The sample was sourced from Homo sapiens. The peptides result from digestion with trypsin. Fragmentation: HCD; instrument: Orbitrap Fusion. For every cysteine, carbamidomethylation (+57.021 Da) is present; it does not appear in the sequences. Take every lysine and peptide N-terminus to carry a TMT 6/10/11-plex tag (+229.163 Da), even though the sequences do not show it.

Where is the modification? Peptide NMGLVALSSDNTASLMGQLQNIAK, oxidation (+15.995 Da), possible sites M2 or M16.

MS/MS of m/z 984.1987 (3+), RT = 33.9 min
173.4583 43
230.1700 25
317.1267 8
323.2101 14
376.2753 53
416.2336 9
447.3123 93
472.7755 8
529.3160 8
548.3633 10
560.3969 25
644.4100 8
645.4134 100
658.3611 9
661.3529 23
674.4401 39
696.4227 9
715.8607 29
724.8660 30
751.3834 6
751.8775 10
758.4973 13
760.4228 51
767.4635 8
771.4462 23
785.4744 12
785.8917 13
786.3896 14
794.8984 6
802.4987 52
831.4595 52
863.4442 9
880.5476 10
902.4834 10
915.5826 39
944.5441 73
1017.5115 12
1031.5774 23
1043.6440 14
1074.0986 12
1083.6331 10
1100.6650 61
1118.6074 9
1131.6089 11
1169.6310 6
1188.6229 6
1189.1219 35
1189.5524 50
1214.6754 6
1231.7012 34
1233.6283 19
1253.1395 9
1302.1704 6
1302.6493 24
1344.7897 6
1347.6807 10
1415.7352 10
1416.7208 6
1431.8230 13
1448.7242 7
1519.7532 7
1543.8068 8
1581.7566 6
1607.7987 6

Localization to M2 is in line with b5 at 760.4228, b6 at 831.4595 and b7 at 944.5441; localization to M16 is not. The modification lies on M2, hence NM(+15.99)GLVALSSDNTASLMGQLQNIAK.

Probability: 0.99
Annotation: 230.17 = intact tag; 317.13 = internal MGQ; 376.28 = y1; 447.31 = y2; 560.40 = y3; 661.35 = b4; 674.44 = y4; 696.42 = b5-CH4SO; 760.42 = b5; 767.46 = b6-CH4SO; 785.47 = y5-NH3; 802.50 = y5; 831.46 = b6; 880.55 = b7-CH4SO; 915.58 = y6; 944.54 = b7; 1031.58 = b8; 1043.64 = y7; 1083.63 = y8-NH3; 1100.67 = y8; 1118.61 = b9; 1169.63 = b10-CH4SO; 1214.68 = y9-NH3; 1231.70 = y9; 1233.63 = b10; 1344.79 = y10; 1347.68 = b11; 1431.82 = y11; 1448.72 = b12; 1519.75 = b13